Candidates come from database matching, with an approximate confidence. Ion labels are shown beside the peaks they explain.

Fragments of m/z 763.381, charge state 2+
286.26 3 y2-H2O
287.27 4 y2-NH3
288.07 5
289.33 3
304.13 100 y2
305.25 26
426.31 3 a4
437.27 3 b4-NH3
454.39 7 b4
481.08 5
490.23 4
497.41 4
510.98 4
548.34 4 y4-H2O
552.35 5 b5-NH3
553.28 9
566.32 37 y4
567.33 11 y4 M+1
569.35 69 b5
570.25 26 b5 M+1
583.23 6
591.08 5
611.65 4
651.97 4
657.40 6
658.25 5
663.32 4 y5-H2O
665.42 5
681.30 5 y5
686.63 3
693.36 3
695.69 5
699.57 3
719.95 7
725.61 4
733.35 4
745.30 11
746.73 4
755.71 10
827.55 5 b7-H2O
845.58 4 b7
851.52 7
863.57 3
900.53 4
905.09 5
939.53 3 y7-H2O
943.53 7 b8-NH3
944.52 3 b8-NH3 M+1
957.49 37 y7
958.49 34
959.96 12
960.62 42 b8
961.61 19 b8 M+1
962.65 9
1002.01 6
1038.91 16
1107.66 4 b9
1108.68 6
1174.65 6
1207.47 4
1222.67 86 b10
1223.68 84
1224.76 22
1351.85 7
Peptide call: RLALDYLDFDER (0.90)
Mods: none | Chemical formula: C68H104N18O22 | Theoretical neutral mass: 1524.7573 Da | Matched intensity: 57% | Source protein: Vitamin B12-dependent ribonucleotide reductase (H641_01046, U1FF72) | Order not fixed by the main ion series: R1-L4, Y6-L7, E11-R12

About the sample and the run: The sample comes from Cutibacterium granulosum DSM 20700. Digested with trypsin. The fragmentation method was CID, and the measurements were made on Orbitrap Fusion Lumos. The fragment scans are low resolution (about ±0.5 m/z).